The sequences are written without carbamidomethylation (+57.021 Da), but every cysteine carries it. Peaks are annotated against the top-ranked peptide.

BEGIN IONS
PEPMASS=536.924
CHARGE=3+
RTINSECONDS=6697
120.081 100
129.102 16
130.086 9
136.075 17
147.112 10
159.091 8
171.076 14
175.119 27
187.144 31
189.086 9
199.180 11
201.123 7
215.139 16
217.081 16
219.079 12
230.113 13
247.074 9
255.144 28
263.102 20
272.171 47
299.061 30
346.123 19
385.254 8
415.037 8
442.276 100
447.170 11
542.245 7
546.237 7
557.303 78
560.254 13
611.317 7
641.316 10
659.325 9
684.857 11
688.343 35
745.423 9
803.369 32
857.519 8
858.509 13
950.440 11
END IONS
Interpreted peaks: 175.119 [y(1) +R], 272.171 [y(2) +P], 385.254 [y(3) +I], 442.276 [y(4) +G], 557.303 [y(5) +D], 688.343 [y(6) +M], 803.369 [y(7) +D], 950.440 [y(8) +F], 215.139 [b(2) +LT], 560.254 [b(5) +SEE], 659.325 [b(6) +V], 255.144 [y(2)-17], 542.245 [b(5)-18], 641.316 [b(6)-18], 187.144 [a(2)], 171.076 [int. TS-18], 189.086 [int. TS], 217.081 [int. SE], 219.079 [int. DM-28], 247.074 [int. DM], 263.102 [int. FD], 346.123 [int. SEE], 447.170 [int. TSEE], 120.081 [imm. F]
Peptide matches:
1. LTSEEVFDMDGIPR (99%)
Modified residues: none; Chemical formula: C69H109N17O25S; Monoisotopic mass: 1607.7501 Da; Protein: Serine/threonine-protein phosphatase 2B catalytic subunit beta isoform (Ppp3cb, P48453); Stretches of unproven order: L1-T2, S3-E5

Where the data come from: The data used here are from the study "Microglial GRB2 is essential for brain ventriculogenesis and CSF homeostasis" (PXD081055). The sample was taken from Mus musculus. Recorded for this sample: material: whole brain; genotype: microglia-specific Grb2 knockout (Cx3cr1-Cre Grb2 fl/fl); health: hydrocephalus. Protein cleavage by trypsin. Spectra were recorded on Q Exactive Plus using HCD fragmentation.